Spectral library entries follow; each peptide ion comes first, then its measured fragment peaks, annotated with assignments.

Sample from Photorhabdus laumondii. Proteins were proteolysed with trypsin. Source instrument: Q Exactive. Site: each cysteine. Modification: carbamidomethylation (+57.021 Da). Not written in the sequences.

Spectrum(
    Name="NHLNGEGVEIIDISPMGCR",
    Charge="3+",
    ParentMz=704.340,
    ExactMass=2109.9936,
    moz=[145.097,157.097,159.092,171.149,173.129,175.119,199.181,201.123,215.139,216.098,226.119,227.176,229.119,243.133,252.109,310.636,330.167,339.203,342.203,365.193,392.172,397.203,411.197,471.245,475.720,479.237,523.209,532.264,582.321,603.238,620.265,622.263,629.327,642.431,643.433,665.301,685.867,707.296,713.469,714.473,722.322,755.502,779.376,793.395,798.424,804.362,820.381,821.389,825.372,876.528,877.535,878.563,891.463,933.407,935.408,950.434,1046.491,1048.493,1063.516,1161.575,1163.624,1182.530,1257.645,1291.629],
    relInt=[52,46,116,48,313,157,125,276,57,54,192,73,119,48,96,142,109,110,101,77,74,46,80,64,171,69,80,66,100,65,818,82,122,52,65,125,80,891,49,75,301,52,58,45,336,47,411,498,77,49,106,55,64,82,768,1000,53,320,415,67,57,94,270,213],
    label=["","GV internal","","","IS-28 internal","y1","II-28 internal","IS internal","EI-28 internal","","","II internal","VE internal","EI internal","b2","y5(2+)","","","VEI internal","b3","y3","","b8(2+)","EIID internal","b9(2+)","b4","y4","b10(2+)","","y5-17","y5","","","","","b6","","y6","","","b7","","y14-18(2+)","a8","","b8-17","y7","b8","","","","","","b9-17","y8","b9","b10-17","y9","b10","y10","","","","b12"]
)
Conf.: 0.99

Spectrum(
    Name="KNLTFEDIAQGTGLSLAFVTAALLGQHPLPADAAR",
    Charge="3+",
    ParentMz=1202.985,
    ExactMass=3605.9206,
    moz=[317.193,356.229,457.280,474.257,566.797,600.311,604.350,623.338,733.388,779.400,788.400,801.943,810.447,848.414,871.957,880.465,924.519,947.507,954.498,961.499,1032.536,1045.561,1054.547,1060.094,1075.567,1080.578,1125.589,1132.587,1145.132,1145.655,1160.595,1197.310,1217.629,1224.184,1245.671,1279.694,1288.211,1288.705,1318.666,1323.732,1358.755,1380.270,1380.775,1399.240,1399.751,1429.793,1431.781,1437.778,1488.754,1500.836,1502.831,1503.274,1503.812,1505.288,1575.862,1576.335,1601.883,1626.845,1645.877,1700.948,1759.934,1848.015,1919.084,1920.043],
    relInt=[320,81,73,105,85,405,101,98,144,77,69,71,1000,253,68,96,83,372,72,295,222,97,72,74,105,73,121,684,79,98,237,226,70,222,291,99,102,190,82,247,208,77,166,68,154,259,79,97,82,149,177,141,101,85,98,108,276,109,77,113,80,105,89,83],
    label=["y3","b3","b4","y9(2+)","y11(2+)","y6","b5","y12(2+)","b6","b15-18(2+)","b15(2+)","","y8","b7","b17-17(2+)","b17(2+)","y18(2+)","y9","","b8","b9","","","y21(2+)","y10","b21-18(2+)","","y11","y23(2+)","","b10","p-17(3+)","b11","y25(2+)","y12","y26-17(2+)","y26(2+)","y26(2+) isotope","b12","y27(2+)","y13","y28(2+)","y28(2+) isotope","b27(2+)","b27(2+) isotope","y14","","y29(2+)","b14","y15","","","","","","","y16","","b32(2+)","y17","b17","y18","",""]
)
Conf.: 0.99

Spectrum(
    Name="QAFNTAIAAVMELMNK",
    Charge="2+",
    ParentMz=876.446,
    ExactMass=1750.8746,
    moz=[129.103,147.113,154.098,155.082,172.108,182.093,183.077,200.103,216.098,226.119,261.091,261.156,262.119,302.150,329.160,330.145,345.157,347.172,363.167,374.175,392.196,399.167,416.192,434.204,443.203,444.186,461.214,487.228,501.204,502.232,505.286,527.226,528.222,544.265,545.235,571.251,598.262,599.252,615.310,616.268,633.299,634.322,686.354,728.384,729.358,746.365,765.364,799.420,800.399,858.928,864.432,867.441,870.450,871.437,935.470,969.519,1006.508,1119.592,1190.627,1229.603,1291.679,1388.695,1405.720,1552.784],
    relInt=[144,96,69,210,364,177,83,501,149,63,71,315,183,66,77,132,72,364,82,80,288,92,145,65,111,70,70,60,63,97,273,496,81,87,293,77,328,111,238,174,81,214,65,135,130,87,372,96,63,121,276,328,65,60,418,72,1000,643,424,87,234,60,242,192],
    label=["y1-18","y1","","","a2","b2-18","b2-17","b2","NT internal","","ME internal","y2","FN internal","AVM internal","b3-18","b3-17","FNT-18 internal","b3","FNT internal","MEL internal","y3","","","AFNT internal","b4-18","b4-17","b4","","","","y4","","","","b5-17","","","","","b6-17","b6","y5","","","b7-17","","y6","","b8-17","","y7","p-18(2+)","b9-18","b9-17","y8","b10-18","y9","y10","y11","b12-18","y12","y13-17","y13","y14"]
)
Conf.: 0.99

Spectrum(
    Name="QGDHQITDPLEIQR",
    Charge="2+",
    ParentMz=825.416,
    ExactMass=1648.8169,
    moz=[175.119,262.151,266.125,271.177,283.104,303.178,392.169,393.152,416.262,420.163,421.147,438.173,455.200,498.306,510.276,521.214,538.268,545.303,548.222,549.204,556.300,566.234,595.284,634.295,647.299,648.321,651.349,657.844,661.303,662.292,675.374,675.861,679.316,732.876,745.324,753.871,754.377,755.442,761.386,763.343,788.372,807.406,807.901,808.399,808.890,816.412,816.907,860.349,861.460,862.451,870.468,877.382,878.368,895.392,971.516,974.523,1084.601,1111.589,1194.657,1195.650,1212.660,1217.540,1274.652,1349.726],
    relInt=[103,20,20,14,23,29,14,71,62,30,107,76,20,13,25,26,31,22,42,168,37,61,16,25,17,20,20,13,25,99,77,41,26,14,27,13,15,627,15,16,17,33,88,126,57,490,1000,21,45,25,77,101,191,43,237,48,191,54,14,30,105,26,14,14],
    label=["y1","","HQ internal","","b3-18","y2","","","y3","b4-18","b4-17","b4","","","","","","y4","b5-18","b5-17","","b5","","","","","","","b6-18","b6-17","","","b6","y12(2+)","","","","y6","y13(2+)","b7-17","","","","","","p-18(2+)","p-17(2+)","","","","y7","b8-18","b8-17","b8","y8","","y9","","y10-18","","y10","b11-17","","y11"]
)
Conf.: 0.99

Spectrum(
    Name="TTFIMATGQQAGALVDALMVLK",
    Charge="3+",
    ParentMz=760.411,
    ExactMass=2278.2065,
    moz=[157.134,159.077,171.113,175.106,175.120,185.092,185.129,185.165,186.088,199.180,200.104,203.103,211.145,213.160,215.139,227.176,231.116,233.165,242.150,243.135,260.197,261.161,287.135,300.157,332.160,350.173,353.248,359.266,399.225,429.263,431.199,435.262,463.258,486.232,490.308,505.272,509.221,530.267,576.286,594.295,603.394,604.295,620.305,629.328,643.349,647.325,656.374,665.332,674.430,730.360,748.370,751.342,789.455,864.429,888.524,935.469,1001.607,1007.499,1017.441,1072.642,1073.634,1129.666,1200.715,1201.699],
    relInt=[170,141,124,249,128,214,177,237,172,233,148,371,75,134,80,212,136,174,150,177,282,137,149,194,737,470,172,214,134,185,82,79,337,188,316,202,79,225,152,215,131,166,325,180,79,198,158,170,301,133,132,345,991,213,1000,284,501,139,147,127,131,948,396,248],
    label=["AL-28 internal","TG internal","","a2","","b2-18","AL internal","LV-28 internal","GQ internal","","QA internal","b2","","LV internal","","","MV internal","FI-28 internal","GAL internal","","y2","FI internal","TGQ internal","DAL internal","b3-18","b3","","y3","ALVD internal","","DALM internal","a4","b4","","y4","","","","b5-18","b5","y5","","","","","b6-18","y13-17(2+)","b6","y6","","b7-18","","y7","","y8","","y9","","","y10","y10 isotope","y11","y12","y12 isotope"]
)
Conf.: 0.99